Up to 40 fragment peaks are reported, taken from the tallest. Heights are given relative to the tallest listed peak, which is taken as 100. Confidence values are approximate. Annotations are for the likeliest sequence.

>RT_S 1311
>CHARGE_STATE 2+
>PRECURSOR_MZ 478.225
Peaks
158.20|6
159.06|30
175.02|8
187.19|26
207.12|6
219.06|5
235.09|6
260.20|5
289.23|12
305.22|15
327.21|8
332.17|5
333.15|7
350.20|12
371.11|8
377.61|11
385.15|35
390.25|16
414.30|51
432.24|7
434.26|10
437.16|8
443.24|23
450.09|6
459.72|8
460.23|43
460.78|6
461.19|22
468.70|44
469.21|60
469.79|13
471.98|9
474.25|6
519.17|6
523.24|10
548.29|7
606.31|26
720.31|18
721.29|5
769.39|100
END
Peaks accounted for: {"y1 +R": 175.02, "y3 +GG": 289.23, "y4 +T": 390.25, "y5 +E": 519.17, "y5 2+": 260.20, "y6 +S": 606.31, "y7 +Y": 769.39, "y7 2+": 385.15, "b2 +SV": 187.19, "b3 +Y": 350.20, "b4 +S": 437.16, "y1-NH3": 158.20, "b3-H2O": 332.17, "b3-NH3": 333.15, "b5-H2O": 548.29, "a2": 159.06, "prec-H2O 2+": 469.21}
Candidates, best first:
#1 SVYSETGGR | 99%
Modified residues: none; Intensity explained: 52%; Bonds covered: 6 of 8; Organism: Prymnesium parvum; Neutral mass: 954.435 Da; Order taken from the database: S1-V2

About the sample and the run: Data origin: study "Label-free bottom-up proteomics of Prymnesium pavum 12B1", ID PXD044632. The origin of the sample is Prymnesium parvum. Cleavage enzyme: trypsin. Recorded with CID fragmentation (instrument: Orbitrap Fusion). MS2 resolution: low (0.5 m/z tolerance).